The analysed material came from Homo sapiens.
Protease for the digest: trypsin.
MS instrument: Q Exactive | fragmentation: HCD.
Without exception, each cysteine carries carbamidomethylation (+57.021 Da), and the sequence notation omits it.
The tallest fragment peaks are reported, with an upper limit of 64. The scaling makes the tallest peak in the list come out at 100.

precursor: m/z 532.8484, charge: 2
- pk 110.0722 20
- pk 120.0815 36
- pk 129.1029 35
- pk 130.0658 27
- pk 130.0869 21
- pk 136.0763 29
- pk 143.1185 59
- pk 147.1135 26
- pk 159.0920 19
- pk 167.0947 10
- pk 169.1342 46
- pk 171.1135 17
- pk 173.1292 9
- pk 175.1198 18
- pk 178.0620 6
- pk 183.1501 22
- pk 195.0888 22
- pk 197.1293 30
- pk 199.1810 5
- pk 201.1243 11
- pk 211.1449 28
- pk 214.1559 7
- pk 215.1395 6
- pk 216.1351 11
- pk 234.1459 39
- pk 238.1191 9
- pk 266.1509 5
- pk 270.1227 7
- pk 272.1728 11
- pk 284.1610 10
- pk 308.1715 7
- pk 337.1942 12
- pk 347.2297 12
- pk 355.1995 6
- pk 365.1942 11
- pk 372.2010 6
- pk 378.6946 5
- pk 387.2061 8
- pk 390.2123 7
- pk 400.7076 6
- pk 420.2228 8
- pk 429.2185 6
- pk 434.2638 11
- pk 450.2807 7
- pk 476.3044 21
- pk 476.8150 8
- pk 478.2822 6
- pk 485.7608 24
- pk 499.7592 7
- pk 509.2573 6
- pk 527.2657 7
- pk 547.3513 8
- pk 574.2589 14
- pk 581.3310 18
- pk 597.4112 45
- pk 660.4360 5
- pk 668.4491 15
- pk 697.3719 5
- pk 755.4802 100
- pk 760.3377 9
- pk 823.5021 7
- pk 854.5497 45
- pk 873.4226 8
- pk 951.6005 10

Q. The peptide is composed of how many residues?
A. It has 10 residues.

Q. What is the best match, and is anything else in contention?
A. LPVSAPILVR (confident)

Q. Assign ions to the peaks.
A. 175.1198 [y1], 183.1501 [a2], 211.1449 [b2], 266.1509 [int(PVS-H2O)], 284.1610 [int(PVS)], 355.1995 [int(PVSA)], 476.3044 [y9++], 597.4112 [y5], 668.4491 [y6], 755.4802 [y7], 854.5497 [y8], 951.6005 [y9]

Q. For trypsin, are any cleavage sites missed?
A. None present.